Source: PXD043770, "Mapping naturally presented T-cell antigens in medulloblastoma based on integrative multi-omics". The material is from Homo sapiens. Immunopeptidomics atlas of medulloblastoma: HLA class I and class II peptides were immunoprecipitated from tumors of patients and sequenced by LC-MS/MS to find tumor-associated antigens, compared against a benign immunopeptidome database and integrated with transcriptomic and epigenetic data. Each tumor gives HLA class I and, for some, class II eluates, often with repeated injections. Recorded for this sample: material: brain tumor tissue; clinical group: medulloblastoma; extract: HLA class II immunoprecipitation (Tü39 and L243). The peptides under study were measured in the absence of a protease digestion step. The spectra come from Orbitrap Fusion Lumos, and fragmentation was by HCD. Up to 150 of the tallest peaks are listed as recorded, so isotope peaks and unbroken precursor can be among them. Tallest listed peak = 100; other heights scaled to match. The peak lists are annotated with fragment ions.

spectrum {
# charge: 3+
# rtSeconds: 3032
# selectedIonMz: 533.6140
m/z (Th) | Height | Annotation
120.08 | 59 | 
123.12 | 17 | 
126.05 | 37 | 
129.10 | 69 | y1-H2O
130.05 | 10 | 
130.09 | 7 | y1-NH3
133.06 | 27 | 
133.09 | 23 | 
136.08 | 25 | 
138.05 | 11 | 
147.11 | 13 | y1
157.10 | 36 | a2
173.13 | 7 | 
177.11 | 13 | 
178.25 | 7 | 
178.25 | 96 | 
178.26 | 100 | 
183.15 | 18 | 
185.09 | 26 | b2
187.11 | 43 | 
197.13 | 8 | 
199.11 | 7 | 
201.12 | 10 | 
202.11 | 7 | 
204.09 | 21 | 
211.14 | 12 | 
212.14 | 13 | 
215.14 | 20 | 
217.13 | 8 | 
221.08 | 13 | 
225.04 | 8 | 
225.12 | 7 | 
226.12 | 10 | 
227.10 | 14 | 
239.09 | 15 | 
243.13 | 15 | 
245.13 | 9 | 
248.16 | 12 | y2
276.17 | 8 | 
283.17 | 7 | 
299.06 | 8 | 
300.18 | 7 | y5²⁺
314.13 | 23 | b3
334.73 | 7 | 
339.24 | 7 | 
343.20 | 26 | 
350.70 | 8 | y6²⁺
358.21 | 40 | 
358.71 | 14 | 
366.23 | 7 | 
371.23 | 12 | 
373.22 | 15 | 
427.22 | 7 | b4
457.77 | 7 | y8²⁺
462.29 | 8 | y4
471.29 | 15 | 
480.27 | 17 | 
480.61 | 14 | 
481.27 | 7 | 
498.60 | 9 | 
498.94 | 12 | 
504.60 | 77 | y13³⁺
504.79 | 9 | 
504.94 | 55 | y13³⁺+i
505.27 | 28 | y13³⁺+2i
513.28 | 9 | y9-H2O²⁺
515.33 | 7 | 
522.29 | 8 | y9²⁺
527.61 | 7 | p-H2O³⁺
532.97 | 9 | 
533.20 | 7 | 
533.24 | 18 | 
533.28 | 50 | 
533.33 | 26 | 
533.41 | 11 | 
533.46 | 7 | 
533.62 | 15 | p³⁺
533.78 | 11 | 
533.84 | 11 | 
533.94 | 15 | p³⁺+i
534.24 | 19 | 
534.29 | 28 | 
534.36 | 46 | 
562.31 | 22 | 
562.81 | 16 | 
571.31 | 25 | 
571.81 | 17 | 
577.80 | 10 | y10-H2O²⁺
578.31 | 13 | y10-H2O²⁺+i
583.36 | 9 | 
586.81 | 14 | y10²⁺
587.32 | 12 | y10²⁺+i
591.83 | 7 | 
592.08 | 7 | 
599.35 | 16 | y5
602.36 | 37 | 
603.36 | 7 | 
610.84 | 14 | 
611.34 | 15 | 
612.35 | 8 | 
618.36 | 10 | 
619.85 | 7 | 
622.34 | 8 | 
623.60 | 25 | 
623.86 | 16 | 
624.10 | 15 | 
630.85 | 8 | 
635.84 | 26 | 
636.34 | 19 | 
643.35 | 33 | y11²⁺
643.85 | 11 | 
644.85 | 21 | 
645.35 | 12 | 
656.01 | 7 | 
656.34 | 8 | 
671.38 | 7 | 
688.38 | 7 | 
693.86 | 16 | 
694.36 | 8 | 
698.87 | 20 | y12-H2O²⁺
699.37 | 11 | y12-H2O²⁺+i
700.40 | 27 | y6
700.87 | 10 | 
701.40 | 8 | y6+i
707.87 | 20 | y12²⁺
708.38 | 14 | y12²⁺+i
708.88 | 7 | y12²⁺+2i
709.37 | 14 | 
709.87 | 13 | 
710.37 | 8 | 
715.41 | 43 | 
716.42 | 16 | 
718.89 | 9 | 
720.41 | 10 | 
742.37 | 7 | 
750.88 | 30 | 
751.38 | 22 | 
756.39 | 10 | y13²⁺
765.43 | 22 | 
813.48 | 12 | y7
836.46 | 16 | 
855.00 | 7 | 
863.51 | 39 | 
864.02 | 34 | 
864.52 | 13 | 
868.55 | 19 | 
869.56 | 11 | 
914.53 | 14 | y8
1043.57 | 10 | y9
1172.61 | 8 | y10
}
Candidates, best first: {"SPELEETLTHTITK": 0.99}
PTMs: none
Chemical formula: C69H115N17O26
Precursor mass error: +0.2 ppm
Explained intensity: 27%
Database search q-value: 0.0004
Residues the ladder does not order: T11-I12